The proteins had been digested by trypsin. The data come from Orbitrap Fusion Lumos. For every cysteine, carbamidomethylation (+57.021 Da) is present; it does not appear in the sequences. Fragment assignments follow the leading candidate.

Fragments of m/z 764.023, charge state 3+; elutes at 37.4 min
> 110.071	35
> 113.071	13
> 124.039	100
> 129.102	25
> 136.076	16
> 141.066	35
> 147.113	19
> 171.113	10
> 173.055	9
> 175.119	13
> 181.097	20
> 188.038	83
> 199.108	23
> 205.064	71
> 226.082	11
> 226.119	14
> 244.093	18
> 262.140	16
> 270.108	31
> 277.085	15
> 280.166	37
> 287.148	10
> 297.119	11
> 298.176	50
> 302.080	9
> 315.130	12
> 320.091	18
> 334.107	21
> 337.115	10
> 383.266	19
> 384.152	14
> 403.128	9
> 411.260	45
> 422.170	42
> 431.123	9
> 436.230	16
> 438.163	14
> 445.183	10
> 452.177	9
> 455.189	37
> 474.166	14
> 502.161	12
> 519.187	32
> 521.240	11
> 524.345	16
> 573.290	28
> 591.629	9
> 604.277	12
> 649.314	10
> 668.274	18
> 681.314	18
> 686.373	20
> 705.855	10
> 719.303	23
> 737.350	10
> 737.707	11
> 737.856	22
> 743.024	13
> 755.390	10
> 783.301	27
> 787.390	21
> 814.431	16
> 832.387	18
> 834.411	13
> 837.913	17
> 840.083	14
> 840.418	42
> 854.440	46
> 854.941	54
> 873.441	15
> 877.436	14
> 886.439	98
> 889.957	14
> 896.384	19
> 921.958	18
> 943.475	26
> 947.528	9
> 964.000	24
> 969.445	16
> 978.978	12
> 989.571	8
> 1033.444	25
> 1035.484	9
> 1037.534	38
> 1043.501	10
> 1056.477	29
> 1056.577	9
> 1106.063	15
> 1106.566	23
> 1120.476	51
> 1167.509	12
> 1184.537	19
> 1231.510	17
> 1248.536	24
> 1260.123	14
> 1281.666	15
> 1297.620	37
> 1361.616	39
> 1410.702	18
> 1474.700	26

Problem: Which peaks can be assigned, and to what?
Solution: 147.113 [y(1) +K], 262.140 [y(2) +D], 422.170 [y(3) +C], 521.240 [y(4) +V], 668.274 [y(5) +M(ox)], 783.301 [y(6) +D], 896.384 [y(7) +I], 1033.444 [y(8) +H], 1120.476 [y(9) +S], 1248.536 [y(10) +Q], 1361.616 [y(11) +L], 681.314 [y(11)++], 1474.700 [y(12) +I], 737.856 [y(12)++], 787.390 [y(13)++ +V], 837.913 [y(14)++ +T], 886.439 [y(15)++ +P], 921.958 [y(16)++ +A], 978.978 [y(17)++ +N], 1043.501 [y(18)++ +E], 205.064 [b(2) +GM(ox)], 334.107 [b(3) +E], 519.187 [b(5) +NA], 129.102 [y(1)-H2O], 604.277 [y(5)-CH4SO], 719.303 [y(6)-CH4SO], 832.387 [y(7)-CH4SO], 969.445 [y(8)-CH4SO], 1056.477 [y(9)-CH4SO], 1184.537 [y(10)-CH4SO], 1231.510 [y(10)-NH3], 1297.620 [y(11)-CH4SO], 649.314 [y(11)-CH4SO++], 1410.702 [y(12)-CH4SO], 705.855 [y(12)-CH4SO++], 755.390 [y(13)-CH4SO++], 854.440 [y(15)-CH4SO++], 877.436 [y(15)-H2O++], 889.957 [y(16)-CH4SO++], 141.066 [b(2)-CH4SO], 270.108 [b(3)-CH4SO], 384.152 [b(4)-CH4SO], 431.123 [b(4)-NH3], 455.189 [b(5)-CH4SO], 502.161 [b(5)-NH3], 280.166 [internal PTV-H2O], 297.119 [internal ENA-H2O], 298.176 [internal PTV], 315.130 [internal ENA], 411.260 [internal PTVI], 524.345 [internal PTVIL], 110.071 [H immonium], 854.941 [y(15)-CH4SO++ isotope]

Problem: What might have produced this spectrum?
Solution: {"GM(ox)ENAPTVILQSHIDM(ox)VCDK": 0.99}

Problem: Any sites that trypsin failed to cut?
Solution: Zero missed sites.